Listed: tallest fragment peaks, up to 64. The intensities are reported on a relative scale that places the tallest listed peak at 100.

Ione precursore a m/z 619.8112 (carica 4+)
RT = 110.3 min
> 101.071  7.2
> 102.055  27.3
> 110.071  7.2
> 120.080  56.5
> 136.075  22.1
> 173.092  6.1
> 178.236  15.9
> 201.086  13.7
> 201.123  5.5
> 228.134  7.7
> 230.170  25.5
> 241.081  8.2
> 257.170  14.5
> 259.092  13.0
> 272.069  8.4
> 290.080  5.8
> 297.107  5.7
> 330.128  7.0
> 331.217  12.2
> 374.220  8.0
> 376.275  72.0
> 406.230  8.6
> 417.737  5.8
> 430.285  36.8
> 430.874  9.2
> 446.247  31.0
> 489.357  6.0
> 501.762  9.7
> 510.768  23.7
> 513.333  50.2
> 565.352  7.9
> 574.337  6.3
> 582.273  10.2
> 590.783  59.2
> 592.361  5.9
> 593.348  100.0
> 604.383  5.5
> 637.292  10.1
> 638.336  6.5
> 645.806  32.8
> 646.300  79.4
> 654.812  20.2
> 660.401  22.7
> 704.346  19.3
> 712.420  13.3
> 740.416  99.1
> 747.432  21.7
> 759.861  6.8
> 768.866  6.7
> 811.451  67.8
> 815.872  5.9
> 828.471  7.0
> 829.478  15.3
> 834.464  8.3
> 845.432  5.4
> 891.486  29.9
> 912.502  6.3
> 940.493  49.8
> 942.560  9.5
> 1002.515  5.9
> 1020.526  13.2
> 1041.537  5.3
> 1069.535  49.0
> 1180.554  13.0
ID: (+229.16)-TVYFAEEVQC(+57.02)EGSSFHK(+229.16) (99%)
Precursor mass error: +0.4 ppm
Bond coverage: 16 of 16
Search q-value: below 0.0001
Source protein: Cysteine and glycine-rich protein 1 (CSRP1, A0ABI7W8H2)
Residues: 70-86
Protein's organism: Felis catus
Neutral mass: 2475.216 Da
Order not fixed by the main ion series: none
Peaks accounted for:
ion	m/z
imm(Q)	101.071
imm(E)	102.055
imm(H)	110.071
imm(F)	120.080
imm(Y)	136.075
int(AE-CO)	173.092
int(AE)	201.086
int(VQ)	228.134
whole tag	230.170
int(EE-H2O)	241.081
y2++	257.170
int(EE)	259.092
int(C(+57.02)E-H2O)	272.069
int(C(+57.02)E)	290.080
int(AEE)	330.128
b1+	331.217
y4++	374.220
y1+	376.275
y5++	417.737
b2+	430.285
y6++	446.247
y7-H2O++	501.762
y7++	510.768
y2+	513.333
a3+	565.352
y8-NH3++	582.273
y8++	590.783
b3+	593.348
y9-H2O++	645.806
y9-NH3++	646.300
y9++	654.812
y3+	660.401
y10++	704.346
a4+	712.420
b4+	740.416
y4+	747.432
y11-H2O++	759.861
y11++	768.866
b5+	811.451
y5+	834.464
y6+	891.486
a6+	912.502
b6+	940.493
y7-H2O+	1002.515
y7+	1020.526
a7+	1041.537
b7+	1069.535
y8+	1180.554

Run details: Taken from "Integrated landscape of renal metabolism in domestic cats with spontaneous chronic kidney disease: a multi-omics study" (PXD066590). The specimen is from Felis catus. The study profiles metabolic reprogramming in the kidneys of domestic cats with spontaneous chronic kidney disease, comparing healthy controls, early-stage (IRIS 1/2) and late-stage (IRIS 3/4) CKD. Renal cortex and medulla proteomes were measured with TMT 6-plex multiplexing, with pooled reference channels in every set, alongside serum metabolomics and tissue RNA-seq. Recorded for this sample: material: kidney cortex. The protein sample was treated with trypsin for digestion. Acquisition was done on Orbitrap Fusion Lumos.